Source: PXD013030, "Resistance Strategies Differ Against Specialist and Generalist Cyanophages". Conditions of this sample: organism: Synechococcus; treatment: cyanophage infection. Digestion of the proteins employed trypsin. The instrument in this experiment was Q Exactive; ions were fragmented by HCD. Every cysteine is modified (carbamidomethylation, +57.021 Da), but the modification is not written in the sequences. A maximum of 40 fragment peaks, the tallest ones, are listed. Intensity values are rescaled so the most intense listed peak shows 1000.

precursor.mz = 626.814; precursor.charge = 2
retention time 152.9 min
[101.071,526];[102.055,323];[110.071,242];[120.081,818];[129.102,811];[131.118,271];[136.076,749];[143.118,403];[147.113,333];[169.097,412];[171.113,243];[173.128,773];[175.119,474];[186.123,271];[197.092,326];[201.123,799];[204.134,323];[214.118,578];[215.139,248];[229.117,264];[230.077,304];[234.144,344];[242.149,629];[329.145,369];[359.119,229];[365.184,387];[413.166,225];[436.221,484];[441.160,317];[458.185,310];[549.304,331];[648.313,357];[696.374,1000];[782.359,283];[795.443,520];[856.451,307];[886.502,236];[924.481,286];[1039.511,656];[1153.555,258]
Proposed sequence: VNDEVFLAMSK (prob. 0.99)
Mods: none | Backbone bonds with an ion: 10 of 10 | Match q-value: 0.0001 | Measured neutral mass: 1251.613 Da
Interpreted peaks: 147.113 y1, 234.144 y2, 365.184 y3, 436.221 y4, 549.304 y5, 696.374 y6, 795.443 y7, 924.481 y8, 1039.511 y9, 1153.555 y10, 214.118 b2, 329.145 b3, 458.185 b4, 129.102 y1-18, 197.092 b2-17, 441.160 b4-17, 186.123 a2, 201.123 int. EV-28, 229.117 int. EV, 230.077 int. ND, 359.119 int. NDE, 102.055 immonium E, 120.081 immonium F